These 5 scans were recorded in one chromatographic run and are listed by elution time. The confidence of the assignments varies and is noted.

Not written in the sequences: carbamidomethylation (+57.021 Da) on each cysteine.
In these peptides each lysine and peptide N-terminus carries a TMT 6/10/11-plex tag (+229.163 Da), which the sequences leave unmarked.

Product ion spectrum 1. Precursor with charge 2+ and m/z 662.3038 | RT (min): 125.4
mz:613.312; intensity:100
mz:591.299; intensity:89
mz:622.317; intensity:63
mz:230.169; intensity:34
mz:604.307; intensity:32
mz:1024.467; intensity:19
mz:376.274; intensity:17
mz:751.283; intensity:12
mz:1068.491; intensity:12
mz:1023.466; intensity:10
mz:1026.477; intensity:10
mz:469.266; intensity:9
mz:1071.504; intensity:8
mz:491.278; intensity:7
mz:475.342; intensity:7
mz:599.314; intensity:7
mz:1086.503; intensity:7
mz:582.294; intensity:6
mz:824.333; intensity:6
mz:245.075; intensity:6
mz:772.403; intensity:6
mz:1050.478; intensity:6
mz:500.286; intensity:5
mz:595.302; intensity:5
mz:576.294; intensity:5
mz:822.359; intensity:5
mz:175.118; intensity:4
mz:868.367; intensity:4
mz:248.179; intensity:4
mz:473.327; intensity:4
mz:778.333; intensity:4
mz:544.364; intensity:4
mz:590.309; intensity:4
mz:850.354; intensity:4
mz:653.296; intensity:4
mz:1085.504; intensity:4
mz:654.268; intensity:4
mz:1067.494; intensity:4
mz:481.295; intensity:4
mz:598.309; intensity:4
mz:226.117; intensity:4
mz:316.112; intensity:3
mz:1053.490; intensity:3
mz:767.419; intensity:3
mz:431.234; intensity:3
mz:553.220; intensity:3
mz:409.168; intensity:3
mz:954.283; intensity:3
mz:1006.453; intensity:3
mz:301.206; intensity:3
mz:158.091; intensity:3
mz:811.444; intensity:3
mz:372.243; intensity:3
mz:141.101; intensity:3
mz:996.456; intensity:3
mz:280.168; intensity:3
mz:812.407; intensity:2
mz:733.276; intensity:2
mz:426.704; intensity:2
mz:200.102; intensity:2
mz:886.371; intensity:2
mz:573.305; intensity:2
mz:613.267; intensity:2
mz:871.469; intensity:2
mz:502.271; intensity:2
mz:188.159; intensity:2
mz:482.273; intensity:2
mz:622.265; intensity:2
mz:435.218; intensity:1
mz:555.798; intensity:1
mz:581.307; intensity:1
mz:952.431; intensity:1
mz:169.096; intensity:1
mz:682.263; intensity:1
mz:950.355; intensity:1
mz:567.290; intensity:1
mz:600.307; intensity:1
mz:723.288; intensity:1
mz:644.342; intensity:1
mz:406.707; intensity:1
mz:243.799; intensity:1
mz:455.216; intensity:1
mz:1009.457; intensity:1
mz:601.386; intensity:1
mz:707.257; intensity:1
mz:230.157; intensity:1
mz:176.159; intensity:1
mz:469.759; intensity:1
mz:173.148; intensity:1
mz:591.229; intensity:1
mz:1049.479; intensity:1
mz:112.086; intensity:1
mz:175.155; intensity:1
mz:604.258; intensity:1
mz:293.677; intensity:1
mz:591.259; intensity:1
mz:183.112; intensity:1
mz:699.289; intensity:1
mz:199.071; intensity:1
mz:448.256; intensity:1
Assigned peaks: nothing assigned
Peptide: no reliable match

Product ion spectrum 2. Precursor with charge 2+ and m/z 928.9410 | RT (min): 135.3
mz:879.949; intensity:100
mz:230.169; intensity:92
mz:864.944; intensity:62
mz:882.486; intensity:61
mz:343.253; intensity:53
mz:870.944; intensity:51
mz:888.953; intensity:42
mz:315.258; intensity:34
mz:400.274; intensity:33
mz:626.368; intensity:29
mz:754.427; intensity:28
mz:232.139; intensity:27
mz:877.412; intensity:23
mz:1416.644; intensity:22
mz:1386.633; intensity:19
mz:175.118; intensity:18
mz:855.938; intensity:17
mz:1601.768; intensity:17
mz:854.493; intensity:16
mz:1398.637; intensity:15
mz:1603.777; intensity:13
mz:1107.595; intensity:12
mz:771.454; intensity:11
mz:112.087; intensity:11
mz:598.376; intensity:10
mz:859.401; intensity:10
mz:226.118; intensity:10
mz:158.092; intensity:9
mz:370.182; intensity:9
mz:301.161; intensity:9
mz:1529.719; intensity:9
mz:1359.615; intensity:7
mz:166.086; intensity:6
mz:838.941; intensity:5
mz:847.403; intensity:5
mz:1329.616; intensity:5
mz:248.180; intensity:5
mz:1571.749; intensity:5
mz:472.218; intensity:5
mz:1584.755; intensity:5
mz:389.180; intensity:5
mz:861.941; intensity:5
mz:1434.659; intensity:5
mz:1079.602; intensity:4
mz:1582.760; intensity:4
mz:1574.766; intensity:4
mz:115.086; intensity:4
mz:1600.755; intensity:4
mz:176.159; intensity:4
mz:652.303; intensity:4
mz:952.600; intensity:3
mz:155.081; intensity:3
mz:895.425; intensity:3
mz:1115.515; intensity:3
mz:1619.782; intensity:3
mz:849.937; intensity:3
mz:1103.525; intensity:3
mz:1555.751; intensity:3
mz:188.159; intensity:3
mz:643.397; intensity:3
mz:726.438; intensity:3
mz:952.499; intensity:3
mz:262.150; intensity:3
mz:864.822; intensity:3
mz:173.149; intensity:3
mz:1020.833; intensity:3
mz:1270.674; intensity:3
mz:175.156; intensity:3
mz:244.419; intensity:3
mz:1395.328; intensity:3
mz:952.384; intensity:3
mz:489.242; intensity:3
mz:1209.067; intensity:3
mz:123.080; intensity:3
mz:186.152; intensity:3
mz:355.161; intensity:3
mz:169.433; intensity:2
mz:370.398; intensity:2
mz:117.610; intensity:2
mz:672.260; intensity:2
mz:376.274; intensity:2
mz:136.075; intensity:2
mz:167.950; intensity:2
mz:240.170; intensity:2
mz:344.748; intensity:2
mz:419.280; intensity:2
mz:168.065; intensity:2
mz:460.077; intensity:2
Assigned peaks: 175.118 [y1 +R]; 232.139 [y2 +G]; 343.253 [b1 +L]; 400.274 [b2 +G]; 626.368 [b4 +PE]; 754.427 [b5 +Q]; 882.486 [b6 +Q]; 1107.595 [b8 +PQ]; 158.092 [y1-NH3]; 301.161 [y3-H3PO4]; 489.242 [y5-H3PO4]; 652.303 [y6-H3PO4]; 877.412 [y8-H3PO4]; 672.260 [y11-NH3²⁺]; 1359.615 [y12-H3PO4]; 1416.644 [y13-H3PO4]; 315.258 [a1]; 598.376 [a4]; 854.493 [a6]; 1079.602 [a8]; 879.949 [prec-H3PO4²⁺]; 155.081 [int(GP)]; 226.118 [int(QP)]; 355.161 [int(PEQ)]; 389.180 [int(PQY)]; 112.087 [imm R-NH3]; 136.075 [imm Y]; 230.169 [intact tag]
Peptide: LGPEQQPQYTSS[+79.9663]GR (confidence 85%); alternatively LGPEQQPQYTS[+79.9663]SGR (confidence 5%)
Protein's organism: Chlamydomonas reinhardtii | Residues the ladder does not order: P3-E4, P7-Q8, Y9-S12

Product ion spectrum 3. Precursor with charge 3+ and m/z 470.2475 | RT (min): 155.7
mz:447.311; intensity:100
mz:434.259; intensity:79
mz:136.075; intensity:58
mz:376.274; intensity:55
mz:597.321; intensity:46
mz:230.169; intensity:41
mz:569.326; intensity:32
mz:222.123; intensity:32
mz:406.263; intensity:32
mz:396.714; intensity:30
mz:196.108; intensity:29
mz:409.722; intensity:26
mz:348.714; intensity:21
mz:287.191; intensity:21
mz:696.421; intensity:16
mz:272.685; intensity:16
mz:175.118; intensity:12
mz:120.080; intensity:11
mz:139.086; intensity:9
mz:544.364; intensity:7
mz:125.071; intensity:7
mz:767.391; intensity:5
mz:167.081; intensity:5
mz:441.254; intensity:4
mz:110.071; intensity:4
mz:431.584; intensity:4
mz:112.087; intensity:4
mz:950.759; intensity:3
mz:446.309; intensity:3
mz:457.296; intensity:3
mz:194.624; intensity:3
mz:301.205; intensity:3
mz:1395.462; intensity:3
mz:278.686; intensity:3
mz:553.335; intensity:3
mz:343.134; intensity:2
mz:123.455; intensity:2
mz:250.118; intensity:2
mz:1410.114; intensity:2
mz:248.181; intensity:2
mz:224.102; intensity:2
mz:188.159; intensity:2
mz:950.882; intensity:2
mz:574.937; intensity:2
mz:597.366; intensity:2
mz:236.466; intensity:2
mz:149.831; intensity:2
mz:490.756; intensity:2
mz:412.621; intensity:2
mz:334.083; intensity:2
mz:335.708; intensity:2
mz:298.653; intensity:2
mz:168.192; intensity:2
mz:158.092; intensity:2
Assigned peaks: 376.274 [y1 +K]; 447.311 [y2 +A]; 544.364 [y3 +P]; 272.685 [y3²⁺]; 287.191 [b1 +G]; 434.259 [b2 +F]; 597.321 [b3 +Y]; 767.391 [b5-H3PO4]; 406.263 [a2]; 569.326 [a3]; 120.080 [imm F]; 136.075 [imm Y]; 230.169 [intact tag]
Peptide: GFYTS[+79.9663]PAK (confidence 75%); alternatively GFYT[+79.9663]SPAK (confidence 25%)
Protein's organism: Chlamydomonas reinhardtii

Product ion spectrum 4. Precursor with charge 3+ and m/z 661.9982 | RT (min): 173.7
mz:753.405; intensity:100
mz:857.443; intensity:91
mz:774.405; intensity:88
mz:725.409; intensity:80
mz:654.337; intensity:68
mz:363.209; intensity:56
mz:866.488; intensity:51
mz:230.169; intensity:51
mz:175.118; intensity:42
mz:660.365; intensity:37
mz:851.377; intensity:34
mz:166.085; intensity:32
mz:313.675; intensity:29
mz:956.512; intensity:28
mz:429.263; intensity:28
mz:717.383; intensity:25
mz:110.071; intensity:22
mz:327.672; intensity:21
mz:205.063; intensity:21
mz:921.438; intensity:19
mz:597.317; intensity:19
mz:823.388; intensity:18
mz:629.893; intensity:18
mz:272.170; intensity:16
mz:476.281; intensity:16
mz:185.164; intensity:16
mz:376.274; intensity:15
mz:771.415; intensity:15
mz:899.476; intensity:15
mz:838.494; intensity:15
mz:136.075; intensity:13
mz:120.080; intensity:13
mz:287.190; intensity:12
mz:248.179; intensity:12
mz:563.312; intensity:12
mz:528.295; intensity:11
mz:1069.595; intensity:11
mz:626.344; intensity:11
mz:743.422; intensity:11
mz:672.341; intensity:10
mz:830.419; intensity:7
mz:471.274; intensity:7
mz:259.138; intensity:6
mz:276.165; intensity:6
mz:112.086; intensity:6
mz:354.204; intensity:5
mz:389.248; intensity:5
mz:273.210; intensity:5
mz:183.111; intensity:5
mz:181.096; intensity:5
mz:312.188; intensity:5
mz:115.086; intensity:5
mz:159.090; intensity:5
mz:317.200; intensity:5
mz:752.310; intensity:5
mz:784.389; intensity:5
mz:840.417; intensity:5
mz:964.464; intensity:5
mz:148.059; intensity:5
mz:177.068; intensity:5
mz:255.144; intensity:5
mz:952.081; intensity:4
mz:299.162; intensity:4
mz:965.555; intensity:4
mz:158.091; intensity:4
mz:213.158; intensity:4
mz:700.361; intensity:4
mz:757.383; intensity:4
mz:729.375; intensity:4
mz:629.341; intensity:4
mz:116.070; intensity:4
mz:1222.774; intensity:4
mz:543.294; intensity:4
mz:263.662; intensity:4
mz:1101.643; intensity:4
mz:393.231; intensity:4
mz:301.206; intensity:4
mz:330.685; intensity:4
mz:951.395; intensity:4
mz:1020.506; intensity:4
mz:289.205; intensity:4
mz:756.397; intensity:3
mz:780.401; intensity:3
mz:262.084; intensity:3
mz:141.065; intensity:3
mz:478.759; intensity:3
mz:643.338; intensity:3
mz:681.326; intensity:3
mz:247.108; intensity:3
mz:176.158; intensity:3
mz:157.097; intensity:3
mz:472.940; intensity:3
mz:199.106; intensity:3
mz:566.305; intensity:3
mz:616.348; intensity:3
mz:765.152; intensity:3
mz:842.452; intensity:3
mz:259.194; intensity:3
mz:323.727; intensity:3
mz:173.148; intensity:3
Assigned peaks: 175.118 [y1 +R]; 276.165 [y2 +T]; 389.248 [y3 +L]; 476.281 [y4 +S]; 563.312 [y5 +S]; 660.365 [y6 +P]; 330.685 [y6²⁺]; 717.383 [y7 +G]; 774.405 [y8 +G]; 921.438 [y9 +M[+15.9949]]; 1020.506 [y10 +V]; 287.190 [b1 +G]; 471.274 [b3 +PS]; 528.295 [b4 +G]; 752.310 [b6 +S[+79.9663]G]; 851.377 [b7 +V]; 964.464 [b8 +L]; 158.091 [y1-NH3]; 259.138 [y2-NH3]; 643.338 [y6-NH3]; 700.361 [y7-NH3]; 756.397 [y8-H2O]; 757.383 [y8-NH3]; 857.443 [y9-CH4SO]; 956.512 [y10-CH4SO]; 1069.595 [y11-CH4SO]; 597.317 [b5-H3PO4]; 654.337 [b6-H3PO4]; 753.405 [b7-H3PO4]; 866.488 [b8-H3PO4]; 965.555 [b9-H3PO4]; 259.194 [a1]; 823.388 [a7]; 157.097 [int(GV)]; 177.068 [int(M[+15.9949]G-CO)]; 185.164 [int(VL-CO)]; 205.063 [int(M[+15.9949]G)]; 213.158 [int(VL)]; 247.108 [int(VM[+15.9949])]; 262.084 [int(M[+15.9949]GG)]; 112.086 [imm R-NH3]; 230.169 [intact tag]
Peptide: GPSGS[+79.9663]GVLVM[+15.9949]GGPSSLTR (confidence 99%)
Protein's organism: Chlamydomonas reinhardtii | Residues the ladder does not order: P2-S3, S5-G6

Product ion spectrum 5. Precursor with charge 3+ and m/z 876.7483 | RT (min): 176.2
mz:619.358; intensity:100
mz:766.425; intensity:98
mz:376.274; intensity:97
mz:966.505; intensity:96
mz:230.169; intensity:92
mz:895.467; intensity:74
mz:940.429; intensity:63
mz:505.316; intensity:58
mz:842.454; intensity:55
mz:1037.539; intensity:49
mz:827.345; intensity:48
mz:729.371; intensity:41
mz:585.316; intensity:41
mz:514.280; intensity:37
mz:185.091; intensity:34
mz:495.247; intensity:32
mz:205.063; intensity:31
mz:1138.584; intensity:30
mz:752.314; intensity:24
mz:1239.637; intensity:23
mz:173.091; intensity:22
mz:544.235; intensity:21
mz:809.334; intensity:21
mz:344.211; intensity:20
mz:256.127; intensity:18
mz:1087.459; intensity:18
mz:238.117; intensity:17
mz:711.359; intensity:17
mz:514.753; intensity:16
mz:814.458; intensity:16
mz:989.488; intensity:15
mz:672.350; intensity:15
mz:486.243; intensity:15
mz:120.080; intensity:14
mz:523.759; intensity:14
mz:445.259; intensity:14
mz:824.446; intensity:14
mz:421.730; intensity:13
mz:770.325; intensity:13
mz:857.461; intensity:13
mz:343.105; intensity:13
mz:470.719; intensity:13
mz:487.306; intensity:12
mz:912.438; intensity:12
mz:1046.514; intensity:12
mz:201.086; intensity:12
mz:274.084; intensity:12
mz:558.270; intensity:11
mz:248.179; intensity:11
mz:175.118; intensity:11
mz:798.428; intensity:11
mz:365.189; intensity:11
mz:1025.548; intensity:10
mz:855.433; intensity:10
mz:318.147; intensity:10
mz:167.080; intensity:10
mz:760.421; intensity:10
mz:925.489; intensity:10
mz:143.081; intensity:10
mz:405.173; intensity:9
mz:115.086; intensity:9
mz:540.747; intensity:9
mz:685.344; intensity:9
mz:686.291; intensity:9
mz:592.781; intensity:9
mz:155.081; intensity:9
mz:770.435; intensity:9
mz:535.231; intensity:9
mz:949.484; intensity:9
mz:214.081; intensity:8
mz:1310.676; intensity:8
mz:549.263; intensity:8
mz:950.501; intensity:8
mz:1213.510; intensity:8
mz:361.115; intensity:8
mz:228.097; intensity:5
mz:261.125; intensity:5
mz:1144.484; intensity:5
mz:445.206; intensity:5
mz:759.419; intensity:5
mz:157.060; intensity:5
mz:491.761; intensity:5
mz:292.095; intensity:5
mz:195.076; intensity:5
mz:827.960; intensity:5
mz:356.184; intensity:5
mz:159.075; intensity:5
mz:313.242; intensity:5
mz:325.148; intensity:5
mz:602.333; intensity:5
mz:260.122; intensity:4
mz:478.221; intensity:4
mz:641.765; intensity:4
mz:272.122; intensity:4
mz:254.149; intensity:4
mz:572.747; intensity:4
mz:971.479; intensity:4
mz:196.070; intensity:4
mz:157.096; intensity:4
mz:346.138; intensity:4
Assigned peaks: 376.274 [y1 +K]; 505.316 [y2 +E]; 619.358 [y3 +N]; 766.425 [y4 +F]; 895.467 [y5 +E]; 966.505 [y6 +A]; 1037.539 [y7 +A]; 1138.584 [y8 +T]; 1239.637 [y9 +T]; 1310.676 [y10 +A]; 344.211 [b1 +N]; 445.259 [b2 +T]; 770.325 [b5 +S[+79.9663]AS]; 827.345 [b6 +G]; 940.429 [b7 +L]; 1087.459 [b8 +M[+15.9949]]; 1144.484 [b9 +G]; 487.306 [y2-H2O]; 602.333 [y3-NH3]; 949.484 [y6-NH3]; 514.280 [b3-H3PO4]; 585.316 [b4-H3PO4]; 672.350 [b5-H3PO4]; 752.314 [b5-H2O]; 729.371 [b6-H3PO4]; 809.334 [b6-H2O]; 842.454 [b7-H3PO4]; 989.488 [b8-H3PO4]; 1046.514 [b9-H3PO4]; 1213.510 [b10-H2O]; 912.438 [a7]; 115.086 [int(AA-CO)]; 143.081 [int(AA)]; 155.081 [int(AT-H2O)]; 159.075 [int(AS)]; 173.091 [int(AT)]; 201.086 [int(AE)]; 205.063 [int(M[+15.9949]G)]; 260.122 [int(SAT)]; 261.125 [int(LM[+15.9949])]; 272.122 [int(AAE)]; 274.084 [int(M[+15.9949]GS-H2O)]; 292.095 [int(M[+15.9949]GS)]; 318.147 [int(GLM[+15.9949])]; 120.080 [imm F]; 230.169 [intact tag]
Peptide: NTS[+79.9663]ASGLM[+15.9949]GSSATTAAEFNEK (confidence 98%)
Protein's organism: Chlamydomonas reinhardtii | Residues the ladder does not order: S3-S5

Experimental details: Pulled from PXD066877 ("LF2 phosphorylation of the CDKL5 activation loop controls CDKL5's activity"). The sample analysed here came from Chlamydomonas reinhardtii. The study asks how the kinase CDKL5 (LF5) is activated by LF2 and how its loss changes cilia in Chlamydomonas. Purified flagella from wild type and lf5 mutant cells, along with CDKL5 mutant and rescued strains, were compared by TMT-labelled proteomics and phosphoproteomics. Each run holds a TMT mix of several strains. The digest was prepared with trypsin. Precursor fragmentation: HCD.